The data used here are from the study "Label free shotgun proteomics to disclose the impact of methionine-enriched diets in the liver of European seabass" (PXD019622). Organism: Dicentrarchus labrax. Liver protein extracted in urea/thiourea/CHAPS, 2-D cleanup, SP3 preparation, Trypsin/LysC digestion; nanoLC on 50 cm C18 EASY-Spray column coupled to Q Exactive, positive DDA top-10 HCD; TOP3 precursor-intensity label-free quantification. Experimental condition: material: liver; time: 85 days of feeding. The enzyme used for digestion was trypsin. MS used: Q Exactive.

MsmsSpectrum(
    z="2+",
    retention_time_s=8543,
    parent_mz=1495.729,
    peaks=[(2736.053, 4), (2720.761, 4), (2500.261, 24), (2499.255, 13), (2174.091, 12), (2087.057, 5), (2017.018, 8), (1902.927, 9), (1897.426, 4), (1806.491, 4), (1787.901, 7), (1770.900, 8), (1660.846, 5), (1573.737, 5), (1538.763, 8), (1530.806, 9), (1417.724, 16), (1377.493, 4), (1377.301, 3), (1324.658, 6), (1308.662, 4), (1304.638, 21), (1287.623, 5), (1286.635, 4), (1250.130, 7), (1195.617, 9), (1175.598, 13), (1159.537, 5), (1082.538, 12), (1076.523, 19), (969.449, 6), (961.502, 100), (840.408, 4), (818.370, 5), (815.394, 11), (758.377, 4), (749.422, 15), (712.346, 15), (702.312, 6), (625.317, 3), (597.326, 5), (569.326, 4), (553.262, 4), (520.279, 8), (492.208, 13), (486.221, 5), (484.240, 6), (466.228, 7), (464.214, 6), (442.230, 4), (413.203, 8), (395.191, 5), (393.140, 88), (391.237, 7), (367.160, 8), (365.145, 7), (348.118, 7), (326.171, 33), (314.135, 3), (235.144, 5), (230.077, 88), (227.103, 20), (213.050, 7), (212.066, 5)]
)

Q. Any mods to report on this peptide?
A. Negative.

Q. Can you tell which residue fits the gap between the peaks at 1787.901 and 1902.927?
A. Spacing 115.026 -> aspartate (D), residue mass 115.027.

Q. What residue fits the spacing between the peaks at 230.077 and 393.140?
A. Difference 163.063, in line with tyrosine (Y) (residue mass 163.063).

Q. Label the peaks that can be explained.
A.
391.237  y3 +MLK
520.279  y4 +E
749.422  y6 +TK
961.502  y8 +PD
1076.523  y9 +D
1175.598  y10 +V
1304.638  y11 +E
1417.724  y12 +I
1530.806  y13 +L
1787.901  y15 +QE
1902.927  y16 +D
2087.057  y18 +AL
2174.091  y19 +S
2499.255  y22 +PEV
1250.130  y22²⁺
230.077  b2 +DN
393.140  b3 +Y
492.208  b4 +V
1573.737  b14
1286.635  y11-H2O
1287.623  y11-NH3
212.066  b2-H2O
213.050  b2-NH3
365.145  a3
464.214  a4
227.103  internal PE
314.135  internal PDT
326.171  internal VPE
413.203  internal PEVS
442.230  internal PDTK
484.240  internal PEVSA
486.221  internal LDQE
597.326  internal PEVSAL
702.312  internal PDTKEM
2500.261  y22 13C

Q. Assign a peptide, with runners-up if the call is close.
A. DNYVPEVSALDQELIEVDPDTKEMLK 0.99

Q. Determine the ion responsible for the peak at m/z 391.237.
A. Ion: y3. m/z: 391.237. Corresponds to the last 3 residues (MLK), charge 1+.

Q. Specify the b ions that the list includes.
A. b2, b3, b4 and b14.

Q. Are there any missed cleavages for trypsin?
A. Missed cleavages: 1; C-terminal to K22.